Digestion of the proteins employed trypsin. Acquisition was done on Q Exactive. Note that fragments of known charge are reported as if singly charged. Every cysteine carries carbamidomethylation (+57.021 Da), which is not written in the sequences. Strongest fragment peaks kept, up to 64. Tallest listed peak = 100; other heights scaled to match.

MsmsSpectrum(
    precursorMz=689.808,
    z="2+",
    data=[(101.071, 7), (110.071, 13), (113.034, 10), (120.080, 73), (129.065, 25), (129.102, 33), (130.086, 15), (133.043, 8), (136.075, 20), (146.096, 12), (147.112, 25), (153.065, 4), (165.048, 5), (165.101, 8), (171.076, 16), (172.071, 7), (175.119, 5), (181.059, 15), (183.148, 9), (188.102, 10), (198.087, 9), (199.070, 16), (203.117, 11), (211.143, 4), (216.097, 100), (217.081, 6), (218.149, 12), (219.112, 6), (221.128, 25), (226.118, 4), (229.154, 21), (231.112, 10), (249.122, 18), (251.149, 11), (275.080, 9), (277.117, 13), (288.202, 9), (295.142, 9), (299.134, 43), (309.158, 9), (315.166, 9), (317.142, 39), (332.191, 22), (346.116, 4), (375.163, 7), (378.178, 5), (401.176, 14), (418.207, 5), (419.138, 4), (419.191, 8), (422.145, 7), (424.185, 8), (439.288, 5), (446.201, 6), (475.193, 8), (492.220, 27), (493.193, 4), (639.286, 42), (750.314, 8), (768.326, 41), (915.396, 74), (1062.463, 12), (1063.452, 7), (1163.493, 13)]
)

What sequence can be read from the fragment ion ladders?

Precursor m/z = 689.808, charge = 2+, neutral mass = 1377.601 Da.

Take water plus a proton (19.018) as the start and read the y series from the C-terminus:
y1 147.112: +128.094 = K
y2 218.149: +71.037 = A
y3 332.191: +114.042 = N
y4 492.220: +160.029 = C(+57.02)
y5 639.286: +147.066 = F
y6 768.326: +129.040 = E
y7 915.396: +147.070 = F
y8 1062.463: +147.067 = F
y9 1163.493: +101.030 = T
From the last y ion up to MH+: 215.12 = possibly K + S

b series, reading in from the N-terminus, initial value a proton (1.007):
b2 216.097: +215.090 = possibly N + T, or Q + S
b3 317.142: +101.045 = T

What the steps support is <gap 215.090>TFFEFCNAK; they leave the rest open.

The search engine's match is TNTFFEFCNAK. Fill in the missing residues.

Gap 215.090 -> TN (215.091)
Total: 1377.602 Da calculated, 1377.601 Da from the precursor.

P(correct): 0.99
Fragment ions:
| m/z | ion |
|---|---|
| 147.112 | y1 |
| 218.149 | y2 |
| 332.191 | y3 |
| 492.220 | y4 |
| 639.286 | y5 |
| 768.326 | y6 |
| 915.396 | y7 |
| 1062.463 | y8 |
| 1163.493 | y9 |
| 216.097 | b2 |
| 317.142 | b3 |
| 129.102 | y1-H2O |
| 130.086 | y1-NH3 |
| 315.166 | y3-NH3 |
| 475.193 | y4-NH3 |
| 750.314 | y6-H2O |
| 198.087 | b2-H2O |
| 199.070 | b2-NH3 |
| 299.134 | b3-H2O |
| 446.201 | b4-H2O |
| 188.102 | a2 |
| 221.128 | int. TF-CO |
| 231.112 | int. TF-H2O |
| 249.122 | int. TF |
| 275.080 | int. CN |
| 277.117 | int. FE |
| 295.142 | int. FF |
| 346.116 | int. CNA |
| 422.145 | int. FCN |
| 424.185 | int. FFE |
| 120.080 | F immonium |
| 133.043 | C(cam) immonium |